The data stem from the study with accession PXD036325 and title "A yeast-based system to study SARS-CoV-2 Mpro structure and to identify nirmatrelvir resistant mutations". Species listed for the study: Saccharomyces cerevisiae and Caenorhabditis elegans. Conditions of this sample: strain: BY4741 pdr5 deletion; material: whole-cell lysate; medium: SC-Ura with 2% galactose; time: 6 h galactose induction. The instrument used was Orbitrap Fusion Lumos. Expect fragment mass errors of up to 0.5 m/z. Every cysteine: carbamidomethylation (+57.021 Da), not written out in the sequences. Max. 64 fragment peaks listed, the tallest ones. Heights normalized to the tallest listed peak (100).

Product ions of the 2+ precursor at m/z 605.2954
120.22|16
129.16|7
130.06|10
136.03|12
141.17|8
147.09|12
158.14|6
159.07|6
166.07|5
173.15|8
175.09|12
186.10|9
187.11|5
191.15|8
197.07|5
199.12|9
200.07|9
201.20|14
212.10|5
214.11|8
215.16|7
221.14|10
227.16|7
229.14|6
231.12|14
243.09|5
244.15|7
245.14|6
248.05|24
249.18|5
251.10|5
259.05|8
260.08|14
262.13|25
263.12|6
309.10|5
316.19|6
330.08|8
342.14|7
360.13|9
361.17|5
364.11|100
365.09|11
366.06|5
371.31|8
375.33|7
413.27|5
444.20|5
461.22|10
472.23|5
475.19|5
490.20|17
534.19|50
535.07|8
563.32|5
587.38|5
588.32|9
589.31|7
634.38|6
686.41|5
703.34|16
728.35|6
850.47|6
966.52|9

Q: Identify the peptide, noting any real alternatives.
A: [Ammonia-loss]-QFTFNVDDIK - confident, 99%

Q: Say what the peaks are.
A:
mz,ion
147.09,y1
260.08,y2
375.33,y3
703.34,y6
850.47,y7
259.05,b2
360.13,b3
129.16,y1-H2O
130.06,y1-NH3
243.09,y2-NH3
472.23,y4-H2O
686.41,y6-NH3
342.14,b3-H2O
231.12,a2
490.20,y4 or b4-NH3
120.22,Imm-F

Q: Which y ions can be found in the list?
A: y1, y2, y3, y6 and y7.

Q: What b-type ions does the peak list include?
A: b2 and b3.

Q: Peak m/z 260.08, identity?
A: Peak at m/z 260.08, assigned y2: the last 2 residues (IK), charge 1+.